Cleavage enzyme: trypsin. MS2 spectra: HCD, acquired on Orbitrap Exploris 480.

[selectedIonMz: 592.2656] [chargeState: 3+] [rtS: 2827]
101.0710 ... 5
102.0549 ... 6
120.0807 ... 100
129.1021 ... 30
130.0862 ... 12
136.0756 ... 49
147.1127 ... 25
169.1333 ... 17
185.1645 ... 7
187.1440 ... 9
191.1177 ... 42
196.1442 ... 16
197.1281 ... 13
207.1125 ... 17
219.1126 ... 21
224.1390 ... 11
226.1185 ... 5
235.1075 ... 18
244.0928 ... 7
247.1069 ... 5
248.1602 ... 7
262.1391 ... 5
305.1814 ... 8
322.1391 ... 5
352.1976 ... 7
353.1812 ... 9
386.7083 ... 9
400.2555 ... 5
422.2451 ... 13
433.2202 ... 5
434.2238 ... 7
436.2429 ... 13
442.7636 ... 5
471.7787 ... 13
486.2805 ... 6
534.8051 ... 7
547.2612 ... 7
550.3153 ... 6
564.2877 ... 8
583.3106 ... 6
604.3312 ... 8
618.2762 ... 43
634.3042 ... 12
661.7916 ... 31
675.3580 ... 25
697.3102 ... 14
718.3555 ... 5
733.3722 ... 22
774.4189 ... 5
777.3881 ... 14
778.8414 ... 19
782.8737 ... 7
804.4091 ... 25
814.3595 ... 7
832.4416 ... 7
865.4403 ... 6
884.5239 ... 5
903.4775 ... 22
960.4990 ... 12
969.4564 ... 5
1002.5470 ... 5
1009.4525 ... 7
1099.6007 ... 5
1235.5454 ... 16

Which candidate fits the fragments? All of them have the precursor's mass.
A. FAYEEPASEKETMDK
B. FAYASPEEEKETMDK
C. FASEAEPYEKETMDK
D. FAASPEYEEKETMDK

Candidate B. Matches (b and y ions) = 6 for A, 10 for B, 5 for C and 6 for D.

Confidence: 0.99
What each peak is:
102.0549 imm. E
120.0807 imm. F
129.1021 y1-18
130.0862 y1-17
136.0756 imm. Y
147.1127 y1
191.1177 a2
207.1125 int AY-28
219.1126 b2
235.1075 int AY
262.1391 y2
322.1391 int YAS
618.2762 y10^2+
661.7916 y11^2+
697.3102 y12^2+
778.8414 y13^2+
814.3595 y14^2+
1009.4525 y8
1235.5454 y10
Likely also present: RFENKPVVAEAVESAK (3+), giving y3 305.1814, b3 433.2202, y4 434.2238, b4 547.2612, y6 604.3312, b5 675.3580, y7 733.3722, y8 804.4091, y9 903.4775, y10 1002.5470, y11 1099.6007